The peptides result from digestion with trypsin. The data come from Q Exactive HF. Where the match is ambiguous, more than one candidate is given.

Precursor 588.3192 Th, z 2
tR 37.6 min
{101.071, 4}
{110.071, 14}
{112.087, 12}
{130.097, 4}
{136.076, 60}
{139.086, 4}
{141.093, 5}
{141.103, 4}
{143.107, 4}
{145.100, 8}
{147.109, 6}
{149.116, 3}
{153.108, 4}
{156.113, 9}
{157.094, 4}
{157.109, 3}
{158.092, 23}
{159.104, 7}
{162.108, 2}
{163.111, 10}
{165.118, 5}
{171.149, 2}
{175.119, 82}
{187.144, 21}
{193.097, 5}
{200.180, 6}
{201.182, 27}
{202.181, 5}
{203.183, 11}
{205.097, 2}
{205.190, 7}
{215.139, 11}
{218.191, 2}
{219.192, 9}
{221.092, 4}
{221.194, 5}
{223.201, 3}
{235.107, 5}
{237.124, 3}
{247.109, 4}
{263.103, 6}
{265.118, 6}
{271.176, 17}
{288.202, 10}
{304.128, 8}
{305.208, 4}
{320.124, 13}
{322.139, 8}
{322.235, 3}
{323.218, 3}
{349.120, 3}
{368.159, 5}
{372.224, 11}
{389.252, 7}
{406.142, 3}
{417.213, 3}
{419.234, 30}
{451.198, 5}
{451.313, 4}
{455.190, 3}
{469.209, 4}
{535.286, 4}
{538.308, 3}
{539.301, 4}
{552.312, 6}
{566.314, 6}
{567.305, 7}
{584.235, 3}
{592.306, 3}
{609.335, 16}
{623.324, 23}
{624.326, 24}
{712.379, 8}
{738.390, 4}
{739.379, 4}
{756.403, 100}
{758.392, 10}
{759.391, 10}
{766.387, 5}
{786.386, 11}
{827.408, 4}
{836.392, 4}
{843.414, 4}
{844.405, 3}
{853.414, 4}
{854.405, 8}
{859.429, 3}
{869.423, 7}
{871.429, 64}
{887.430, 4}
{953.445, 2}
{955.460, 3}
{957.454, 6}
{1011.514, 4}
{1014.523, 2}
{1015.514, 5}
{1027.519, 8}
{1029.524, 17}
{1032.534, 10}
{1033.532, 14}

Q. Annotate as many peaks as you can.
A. y1 at 175.119; y2 at 288.202; y3 at 389.252; y4 at 552.312; y5 at 609.335; y6 at 756.403; b2 at 567.305; b3 at 624.326; y1-H2O at 157.109; y1-NH3 at 158.092; y2-NH3 at 271.176; y3-NH3 at 372.224; y4-NH3 at 535.286; y5-NH3 at 592.306; y6-H2O at 738.390; y6-NH3 at 739.379; int. GYT-H2O at 304.128; int. GYT at 322.139; int. FGY at 368.159; int. FGYT at 469.209; imm R-NH3 at 112.087; imm Y at 136.076

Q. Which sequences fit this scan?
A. (itraq8)-DFGYTLR - 99%

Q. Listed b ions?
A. b2 and b3.

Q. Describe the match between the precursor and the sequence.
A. With a calculated m/z of 588.3217, the error comes to -4.3 ppm.

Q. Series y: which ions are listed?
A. y1, y2, y3, y4, y5 and y6.

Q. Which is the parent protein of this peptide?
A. Serpin family D member 1 (SERPIND1, A0A452ES52), residues 256 to 262 (not unique: other genes encoding it, 1).